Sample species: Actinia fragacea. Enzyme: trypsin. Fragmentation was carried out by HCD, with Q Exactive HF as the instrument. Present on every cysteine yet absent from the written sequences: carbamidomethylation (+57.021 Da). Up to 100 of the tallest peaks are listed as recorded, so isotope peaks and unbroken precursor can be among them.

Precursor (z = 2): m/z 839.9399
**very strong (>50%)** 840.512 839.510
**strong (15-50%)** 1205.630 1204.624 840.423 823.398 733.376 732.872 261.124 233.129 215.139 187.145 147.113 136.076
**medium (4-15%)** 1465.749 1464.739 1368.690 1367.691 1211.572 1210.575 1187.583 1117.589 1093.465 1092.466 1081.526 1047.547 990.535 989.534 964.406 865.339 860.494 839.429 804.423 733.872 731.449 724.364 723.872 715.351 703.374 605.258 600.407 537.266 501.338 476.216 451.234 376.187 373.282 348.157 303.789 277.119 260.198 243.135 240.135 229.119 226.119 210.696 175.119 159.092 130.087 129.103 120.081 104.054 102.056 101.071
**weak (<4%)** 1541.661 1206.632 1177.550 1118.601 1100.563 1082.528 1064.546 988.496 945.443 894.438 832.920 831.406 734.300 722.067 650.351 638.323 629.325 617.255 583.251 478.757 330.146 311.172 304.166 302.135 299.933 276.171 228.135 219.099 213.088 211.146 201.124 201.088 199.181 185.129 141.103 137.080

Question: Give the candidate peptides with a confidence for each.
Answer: TLPYSQEEMVQIIK
ID confidence: very high

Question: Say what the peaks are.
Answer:
Q immonium: 101.071
E immonium: 102.056
M immonium: 104.054
y1-18: 129.103
y1-17: 130.087
Y immonium: 136.076
Y immonium iso1: 137.080
y1: 147.113
a2: 187.145
LP internal: 211.146
b2: 215.139
VQ internal: 228.135
PY-28 internal: 233.129
y2: 260.198
PY internal: 261.124
PYS-18 internal: 330.146
PYS internal: 348.157
y3: 373.282
PYSQ internal: 476.216
y4: 501.338
y5: 600.407
PYSQE internal: 605.258
y12-18^2+: 723.872
y12-17^2+: 724.364
y6: 731.449
y12^2+: 732.872
y12^2+ iso1: 733.376
y12^2+ iso2: 733.872
PYSQEE internal: 734.300
y7: 860.494
y8: 989.534
y8 iso1: 990.535
y9-17: 1100.563
y9: 1117.589
y9 iso1: 1118.601
y10: 1204.624
y10 iso1: 1205.630
y10 iso2: 1206.632
y11: 1367.691
y11 iso1: 1368.690
y12: 1464.739
y12 iso1: 1465.749

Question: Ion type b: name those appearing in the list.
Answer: b2.